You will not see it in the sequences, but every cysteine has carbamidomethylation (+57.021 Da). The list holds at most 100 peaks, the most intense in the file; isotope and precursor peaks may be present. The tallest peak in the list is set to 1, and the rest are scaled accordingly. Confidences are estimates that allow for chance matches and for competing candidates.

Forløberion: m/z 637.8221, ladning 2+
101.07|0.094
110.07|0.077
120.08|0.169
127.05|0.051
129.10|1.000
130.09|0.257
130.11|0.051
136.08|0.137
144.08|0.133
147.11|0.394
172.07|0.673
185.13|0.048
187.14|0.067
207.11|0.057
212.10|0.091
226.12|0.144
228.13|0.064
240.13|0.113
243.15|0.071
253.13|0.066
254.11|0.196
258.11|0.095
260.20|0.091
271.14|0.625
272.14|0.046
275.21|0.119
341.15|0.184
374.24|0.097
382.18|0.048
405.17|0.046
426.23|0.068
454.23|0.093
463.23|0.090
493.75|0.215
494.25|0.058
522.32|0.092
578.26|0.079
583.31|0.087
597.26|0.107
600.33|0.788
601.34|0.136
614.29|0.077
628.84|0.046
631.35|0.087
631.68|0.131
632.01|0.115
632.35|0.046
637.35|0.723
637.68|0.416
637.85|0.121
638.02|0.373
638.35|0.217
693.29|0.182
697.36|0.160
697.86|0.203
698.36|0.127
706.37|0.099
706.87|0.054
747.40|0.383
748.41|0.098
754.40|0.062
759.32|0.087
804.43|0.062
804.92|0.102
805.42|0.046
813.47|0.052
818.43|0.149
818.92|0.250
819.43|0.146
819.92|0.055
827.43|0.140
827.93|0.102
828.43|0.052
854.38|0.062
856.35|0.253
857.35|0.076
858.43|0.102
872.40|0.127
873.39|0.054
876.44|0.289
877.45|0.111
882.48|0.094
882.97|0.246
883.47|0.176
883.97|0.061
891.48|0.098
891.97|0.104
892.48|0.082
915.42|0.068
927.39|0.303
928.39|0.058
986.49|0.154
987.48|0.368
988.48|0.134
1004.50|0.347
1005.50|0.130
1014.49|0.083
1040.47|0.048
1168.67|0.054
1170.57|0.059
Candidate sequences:
- NGVQEFPENIK: near certain
Modifications: none
Formula: C56H87N15O19
Monoisotopic mass: 1273.6303 Da
Error: -0.5 ppm
Share of listed intensity explained: 50%
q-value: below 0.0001
Protein match: Leucine-rich repeat-containing protein 7 (LRRC7, Q96NW7)
Position in protein: 102-112
Species: Homo sapiens
Observed mass: 1273.630 Da
What each peak is: 101.07 Q immonium; 120.08 F immonium; 129.10 y1-H2O+; 130.09 y1-NH3+; 130.11 y1-H2O+ M+1; 144.08 a2+; 147.11 y1+; 172.07 b2+; 228.13 int(VQ); 243.15 a3+; 253.13 b3-H2O+; 254.11 b3-NH3+; 258.11 int(QE); 260.20 y2+; 271.14 b3+; 272.14 b3+ M+1; 341.15 int(PEN); 374.24 y3+; 382.18 b4-NH3+; 405.17 int(QEF); 454.23 int(PENI); 493.75 y8-H2O++; 494.25 y8-H2O++ M+1; 583.31 y5-NH3+; 600.33 y5+; 601.34 y5+ M+1; 747.40 y6+; 748.41 y6+ M+1; 858.43 y7-H2O+; 876.44 y7+; 877.45 y7+ M+1; 986.49 y8-H2O+; 987.48 y8-NH3+; 988.48 y8-NH3+ M+1; 1004.50 y8+; 1005.50 y8+ M+1

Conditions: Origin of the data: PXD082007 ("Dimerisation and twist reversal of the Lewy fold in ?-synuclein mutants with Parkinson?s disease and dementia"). Sampled organism(s): Homo sapiens. Experimental condition: material: brain; extract: sarkosyl-insoluble fraction; clinical group: Parkinson's disease; method: label-free LC-MS/MS, Q Exactive Plus. The proteins were cleaved with trypsin. The data were collected using HCD fragmentation.